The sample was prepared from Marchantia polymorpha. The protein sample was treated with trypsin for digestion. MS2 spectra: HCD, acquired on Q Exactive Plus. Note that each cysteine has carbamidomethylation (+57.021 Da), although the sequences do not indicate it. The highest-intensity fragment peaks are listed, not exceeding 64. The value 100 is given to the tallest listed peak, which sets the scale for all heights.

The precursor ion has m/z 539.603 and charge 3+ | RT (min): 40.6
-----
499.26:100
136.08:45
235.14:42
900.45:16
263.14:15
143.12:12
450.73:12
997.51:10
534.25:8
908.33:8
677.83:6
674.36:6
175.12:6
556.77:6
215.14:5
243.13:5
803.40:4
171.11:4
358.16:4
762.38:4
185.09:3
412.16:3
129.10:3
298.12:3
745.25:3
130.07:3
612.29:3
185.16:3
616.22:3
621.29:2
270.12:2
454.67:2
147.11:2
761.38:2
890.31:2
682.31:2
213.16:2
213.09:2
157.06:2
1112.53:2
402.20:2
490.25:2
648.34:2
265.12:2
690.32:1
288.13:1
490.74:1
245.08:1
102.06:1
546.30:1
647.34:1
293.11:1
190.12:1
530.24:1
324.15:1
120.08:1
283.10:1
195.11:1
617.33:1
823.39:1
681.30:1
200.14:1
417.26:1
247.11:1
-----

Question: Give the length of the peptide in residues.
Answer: 14 residues in total.

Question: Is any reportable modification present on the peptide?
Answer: No.

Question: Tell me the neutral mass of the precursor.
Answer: First m/z − 1.00728, then × 3: 1615.787 Da.

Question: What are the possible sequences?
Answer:
* YVIEDPPEGAENKR | secure

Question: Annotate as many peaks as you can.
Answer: y9++ at 499.26, immonium Y at 136.08, a2+ at 235.14, y8+ at 900.45, b2+ at 263.14, y8++ at 450.73, y9+ at 997.51, y12++ at 677.83, y6+ at 674.36, y1+ at 175.12, y10++ at 556.77, IE-CO internal at 215.14, IE internal at 243.13, y7+ at 803.40, IED internal at 358.16, DP-CO internal at 185.09, y11-H2O++ at 612.29, VI-CO internal at 185.16, y11++ at 621.29, VI internal at 213.16, DP internal at 213.09, y10+ at 1112.53, y7++ at 402.20, y9-H2O++ at 490.25, y9-NH3++ at 490.74, ED internal at 245.08, immonium E at 102.06, y4+ at 546.30, PPE internal at 324.15, PP internal at 195.11, y5+ at 617.33, y3+ at 417.26